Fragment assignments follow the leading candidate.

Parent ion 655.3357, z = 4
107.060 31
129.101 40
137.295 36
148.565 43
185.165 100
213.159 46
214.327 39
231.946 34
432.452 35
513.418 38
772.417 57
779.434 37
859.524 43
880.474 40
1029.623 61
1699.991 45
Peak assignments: y7 (859.52), y9 (1029.62), y14++ (772.42), b2 (213.16), y1-H2O (129.10), a2 (185.17)
Possible peptides:
1) VLTDENSTNTGDNEVGIIDDLKKK - 0.60

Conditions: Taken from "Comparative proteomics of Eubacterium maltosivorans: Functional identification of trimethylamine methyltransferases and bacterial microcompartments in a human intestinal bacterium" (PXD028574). Organism: Eubacterium maltosivorans. Experimental condition: material: cells; medium: basal medium with 2.5 g/L peptone and 2.5 g/L yeast extract; treatment: carnitine; dose: 20 mM; time: late exponential phase. enzyme=trypsin. MS2 spectra: HCD, acquired on Orbitrap Exploris 480.